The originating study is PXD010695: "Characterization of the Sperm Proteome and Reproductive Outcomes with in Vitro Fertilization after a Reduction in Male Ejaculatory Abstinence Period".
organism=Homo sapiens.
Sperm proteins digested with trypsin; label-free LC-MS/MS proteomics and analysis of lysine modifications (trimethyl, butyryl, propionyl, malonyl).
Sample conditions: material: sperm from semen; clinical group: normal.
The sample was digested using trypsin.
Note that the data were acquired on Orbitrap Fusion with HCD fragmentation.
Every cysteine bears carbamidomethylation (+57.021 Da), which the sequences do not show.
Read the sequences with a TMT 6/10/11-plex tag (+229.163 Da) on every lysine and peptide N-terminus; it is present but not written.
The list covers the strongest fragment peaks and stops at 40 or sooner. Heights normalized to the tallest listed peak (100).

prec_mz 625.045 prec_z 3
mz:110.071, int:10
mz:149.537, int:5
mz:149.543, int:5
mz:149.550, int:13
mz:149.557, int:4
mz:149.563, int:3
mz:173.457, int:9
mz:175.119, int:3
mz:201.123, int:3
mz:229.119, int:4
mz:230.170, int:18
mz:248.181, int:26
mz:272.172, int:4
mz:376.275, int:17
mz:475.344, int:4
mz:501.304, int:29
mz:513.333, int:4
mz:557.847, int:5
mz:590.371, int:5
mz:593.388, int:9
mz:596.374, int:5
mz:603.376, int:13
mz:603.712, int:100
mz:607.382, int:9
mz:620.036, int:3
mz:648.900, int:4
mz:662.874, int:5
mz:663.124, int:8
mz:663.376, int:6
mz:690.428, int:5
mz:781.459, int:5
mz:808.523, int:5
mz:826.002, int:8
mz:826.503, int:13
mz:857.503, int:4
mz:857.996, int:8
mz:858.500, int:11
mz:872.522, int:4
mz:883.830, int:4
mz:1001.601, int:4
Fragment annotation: 110.071 H immonium, 230.170 whole tag, 376.275 y1, 501.304 b5++, 513.333 y2, 557.847 b6++, 596.374 y3-CH4SO, 603.712 p-CH4SO+++, 607.382 b7++, 808.523 y5-CH4SO, 872.522 y5, 1001.601 b5
Peptide matches: {"EGKLDIVM[Oxidation]HK": 0.99}
Mods: oxidation on M8 | Elemental formula: C75[13C]12H148N17[15N]3O22S | Monoisotopic mass: 1872.1111 Da | Bonds covered: 5 of 9 | Organism: Homo sapiens | Neutral mass: 1872.113 Da